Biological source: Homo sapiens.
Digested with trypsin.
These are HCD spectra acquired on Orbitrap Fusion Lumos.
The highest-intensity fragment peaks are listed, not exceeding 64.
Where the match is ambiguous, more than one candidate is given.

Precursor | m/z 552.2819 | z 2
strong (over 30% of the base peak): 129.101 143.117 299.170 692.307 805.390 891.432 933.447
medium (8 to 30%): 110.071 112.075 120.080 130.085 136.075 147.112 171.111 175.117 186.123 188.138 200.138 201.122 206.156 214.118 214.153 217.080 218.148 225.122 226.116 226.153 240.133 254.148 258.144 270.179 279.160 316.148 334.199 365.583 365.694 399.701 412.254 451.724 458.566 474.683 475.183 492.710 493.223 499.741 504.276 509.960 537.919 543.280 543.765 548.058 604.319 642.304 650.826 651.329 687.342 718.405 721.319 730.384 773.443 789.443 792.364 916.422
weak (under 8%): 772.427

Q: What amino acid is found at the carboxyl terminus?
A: Lysine (K).

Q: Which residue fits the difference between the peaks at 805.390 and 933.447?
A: The step is 128.057; glutamine (Q) has residue mass 128.059 and matches it.

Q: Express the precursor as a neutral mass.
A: 1102.549 Da; that is (m/z − 1.00728) times 2.

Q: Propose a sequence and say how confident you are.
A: [+57.0215]-LQLSEEEAK, fairly high, 90%

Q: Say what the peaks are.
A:
y(1)	147.112
y(2)	218.148
y(6)	692.307
y(7)	805.390
y(8)	933.447
b(1)	171.111
b(2)	299.170
b(3)	412.254
y(1)-H2O	129.101
y(1)-NH3	130.085
y(2)-H2O	200.138
y(2)-NH3	201.122
y(8)-NH3	916.422
a(1)	143.117
p-H2O(2+)	543.280
p-NH3(2+)	543.765
SE internal	217.080

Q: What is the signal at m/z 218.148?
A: m/z 218.148 represents y(2), namely the last 2 residues (AK), charge 1+.

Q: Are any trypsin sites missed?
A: No missed cleavages.

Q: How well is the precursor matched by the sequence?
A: The theoretical value, m/z 552.2826, yields a relative error of -1.2 ppm.

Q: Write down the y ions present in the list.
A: y1, y2, y6, y7 and y8.